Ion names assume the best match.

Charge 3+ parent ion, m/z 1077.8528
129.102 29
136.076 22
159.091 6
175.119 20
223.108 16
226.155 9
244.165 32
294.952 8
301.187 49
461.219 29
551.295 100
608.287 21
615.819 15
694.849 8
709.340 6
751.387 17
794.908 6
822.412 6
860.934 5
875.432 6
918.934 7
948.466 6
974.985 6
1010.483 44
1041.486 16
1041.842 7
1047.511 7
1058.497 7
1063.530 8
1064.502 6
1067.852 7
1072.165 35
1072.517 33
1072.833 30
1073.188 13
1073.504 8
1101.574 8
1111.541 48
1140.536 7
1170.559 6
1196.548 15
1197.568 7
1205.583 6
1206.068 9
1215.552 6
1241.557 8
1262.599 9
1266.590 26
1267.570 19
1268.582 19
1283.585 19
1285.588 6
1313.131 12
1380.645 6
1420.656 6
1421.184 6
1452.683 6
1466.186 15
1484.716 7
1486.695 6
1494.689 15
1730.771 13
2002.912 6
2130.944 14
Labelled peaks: 244.17 = y2+, 301.19 = y3+, 461.22 = y4+, 608.29 = y5+, 709.34 = y6+, 822.41 = y7+, 1010.48 = y9+, 1196.55 = y11+, 1283.59 = y12+, 1730.77 = y16+, 2130.94 = y20+, 1101.57 = b9+, 551.30 = b9++, 615.82 = b10++, 694.85 = b12++, 751.39 = b13++, 794.91 = b14++, 974.99 = b17++, 1111.54 = b20++, 1205.58 = b22++, 1466.19 = b26++, 1494.69 = b27++, 129.10 = y1-H2O+, 226.16 = y2-H2O+, 1072.17 = p-NH3+++, 136.08 = imm Y
Suggested sequence: RYRLPSNVDQ[+0.9840]SALSC[+57.0215]SLSADGMLTFC[+57.0215]GPK
Estimated confidence: very high
Other contenders: none
Modified residues: deamidation on Q10, carbamidomethylation on C15 and carbamidomethylation on C26; Error: +6.4 ppm; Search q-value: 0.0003; Taxon: Homo sapiens; Measured neutral mass: 3230.537 Da; Order taken from the database: R1-D9, S11-A12, C15-L17, A19-D20, G21-M22, P28-K29

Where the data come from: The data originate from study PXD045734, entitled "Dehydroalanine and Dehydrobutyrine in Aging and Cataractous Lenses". The sample was obtained from Homo sapiens. Sample conditions: material: lens fiber cells; extract: urea-insoluble fraction; lens region: inner nucleus. The digestion used trypsin. Data were collected with HCD fragmentation on Q Exactive.